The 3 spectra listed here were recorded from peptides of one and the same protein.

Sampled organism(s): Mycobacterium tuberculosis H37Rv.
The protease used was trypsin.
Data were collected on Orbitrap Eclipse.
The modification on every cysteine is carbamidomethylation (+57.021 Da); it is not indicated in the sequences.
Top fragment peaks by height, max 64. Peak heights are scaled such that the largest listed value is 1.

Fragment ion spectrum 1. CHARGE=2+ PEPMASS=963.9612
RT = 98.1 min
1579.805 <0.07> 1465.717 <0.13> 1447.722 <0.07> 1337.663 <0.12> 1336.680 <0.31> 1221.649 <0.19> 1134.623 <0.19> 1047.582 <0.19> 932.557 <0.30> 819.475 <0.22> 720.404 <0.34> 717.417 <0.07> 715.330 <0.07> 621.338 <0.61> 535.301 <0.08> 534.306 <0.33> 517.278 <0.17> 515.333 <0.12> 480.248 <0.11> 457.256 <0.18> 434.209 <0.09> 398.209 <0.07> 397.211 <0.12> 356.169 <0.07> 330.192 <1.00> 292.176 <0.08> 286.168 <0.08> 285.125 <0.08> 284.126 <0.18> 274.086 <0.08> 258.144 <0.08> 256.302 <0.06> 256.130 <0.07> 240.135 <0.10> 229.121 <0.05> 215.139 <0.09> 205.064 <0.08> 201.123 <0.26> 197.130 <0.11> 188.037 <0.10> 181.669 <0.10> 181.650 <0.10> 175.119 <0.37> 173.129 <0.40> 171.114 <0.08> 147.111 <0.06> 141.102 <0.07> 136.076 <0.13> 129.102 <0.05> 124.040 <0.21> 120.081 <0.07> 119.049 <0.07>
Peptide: GM(+15.99)SGLEDSSDLVVSPYVR
Assignment confidence: confident
Runners-up: none found
Ions assigned:
136.076	Imm-Y
171.114	int. GL
175.119	y1
201.123	int. DL-CO
205.064	b2
229.121	int. DL
240.135	int. SGL-H2O
258.144	int. SGL
274.086	b3-H2O
517.278	y4-NH3
534.306	y4
621.338	y5
720.404	y6
819.475	y7
932.557	y8
1047.582	y9
1134.623	y10
1221.649	y11
1336.680	y12
1447.722	y13-H2O
1465.717	y13

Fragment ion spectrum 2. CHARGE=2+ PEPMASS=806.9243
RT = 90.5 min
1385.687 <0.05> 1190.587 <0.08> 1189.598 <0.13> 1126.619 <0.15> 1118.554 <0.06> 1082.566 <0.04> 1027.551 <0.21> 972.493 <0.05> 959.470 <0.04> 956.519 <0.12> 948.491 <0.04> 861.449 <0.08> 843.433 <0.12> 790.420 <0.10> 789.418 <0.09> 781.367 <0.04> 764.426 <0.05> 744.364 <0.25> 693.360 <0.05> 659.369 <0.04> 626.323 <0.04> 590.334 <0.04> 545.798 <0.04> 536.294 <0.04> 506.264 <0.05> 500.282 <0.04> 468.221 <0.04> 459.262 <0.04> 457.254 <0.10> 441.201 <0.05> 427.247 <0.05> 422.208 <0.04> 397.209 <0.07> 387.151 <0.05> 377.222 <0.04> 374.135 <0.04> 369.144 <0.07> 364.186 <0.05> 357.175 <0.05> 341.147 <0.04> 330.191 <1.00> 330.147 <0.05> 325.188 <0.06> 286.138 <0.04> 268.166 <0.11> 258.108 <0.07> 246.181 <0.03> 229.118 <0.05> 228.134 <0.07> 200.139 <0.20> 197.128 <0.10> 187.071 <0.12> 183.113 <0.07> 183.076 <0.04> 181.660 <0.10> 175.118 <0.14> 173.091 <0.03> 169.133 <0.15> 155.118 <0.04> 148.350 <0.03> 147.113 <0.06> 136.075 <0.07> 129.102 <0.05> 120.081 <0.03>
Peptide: NLPVAEQAGQVEMVK
Assignment confidence: confident
Runners-up: none found
Ions assigned:
129.102	y1-H2O
147.113	y1
200.139	a2
228.134	b2
246.181	y2
268.166	int. PVA
325.188	b3
357.175	int. QVE
377.222	y3
397.209	int. PVAE
506.264	y4
693.360	y13 2+
790.420	y7
843.433	y8-H2O
861.449	y8
1118.554	y10
1189.598	y11

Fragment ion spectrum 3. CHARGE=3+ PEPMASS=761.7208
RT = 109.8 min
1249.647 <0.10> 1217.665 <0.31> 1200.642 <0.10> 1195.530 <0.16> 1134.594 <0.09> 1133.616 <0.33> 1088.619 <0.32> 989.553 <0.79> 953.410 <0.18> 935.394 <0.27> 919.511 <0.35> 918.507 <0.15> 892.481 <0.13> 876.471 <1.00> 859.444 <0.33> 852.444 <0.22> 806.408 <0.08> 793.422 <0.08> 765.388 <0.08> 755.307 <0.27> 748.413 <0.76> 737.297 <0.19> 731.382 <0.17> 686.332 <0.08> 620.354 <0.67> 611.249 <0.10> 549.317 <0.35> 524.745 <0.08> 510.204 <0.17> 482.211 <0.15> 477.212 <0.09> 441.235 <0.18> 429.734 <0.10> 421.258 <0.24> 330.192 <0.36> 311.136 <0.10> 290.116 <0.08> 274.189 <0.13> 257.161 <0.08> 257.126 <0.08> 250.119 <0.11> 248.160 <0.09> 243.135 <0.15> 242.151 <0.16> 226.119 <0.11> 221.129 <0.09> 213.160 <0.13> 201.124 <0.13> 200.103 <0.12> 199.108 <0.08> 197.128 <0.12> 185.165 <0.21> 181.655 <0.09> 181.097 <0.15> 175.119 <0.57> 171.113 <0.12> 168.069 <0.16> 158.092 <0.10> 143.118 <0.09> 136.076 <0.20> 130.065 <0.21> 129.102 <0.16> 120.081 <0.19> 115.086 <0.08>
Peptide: AAM(+15.99)GYTGSPTIEVLQQAQFVR
Assignment confidence: confident
Runners-up: none found
Ions assigned:
115.086	a2
120.081	Imm-F
136.076	Imm-Y
158.092	y1-NH3
171.113	int. PT-CO
175.119	y1
181.097	int. PT-H2O
185.165	int. VL-CO
199.108	int. PT
200.103	int. QA
213.160	int. VL
226.119	b3-CH4SO
242.151	int. LQ
243.135	int. IE
257.126	int. QQ
257.161	y2-NH3
274.189	y2
290.116	b3
421.258	y3
441.235	int. PTIE
482.211	a5
510.204	b5
549.317	y4
611.249	b6
620.354	y5
731.382	y6-NH3
737.297	b8-H2O
748.413	y6
755.307	b8
859.444	y7-NH3
876.471	y7
935.394	b10-H2O
953.410	b10
989.553	y8
1088.619	y9
1195.530	b12
1200.642	y10-NH3
1217.665	y10

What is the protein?
Inosine-5'-monophosphate dehydrogenase (guaB, P9WKI7).

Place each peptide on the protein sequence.
GMSGLEDSSDLVVSPYVR (4-21), NLPVAEQAGQVEMVK (109-123), AAMGYTGSPTIEVLQQAQFVR (483-503).

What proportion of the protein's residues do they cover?
54 of 529 residues; coverage 10%.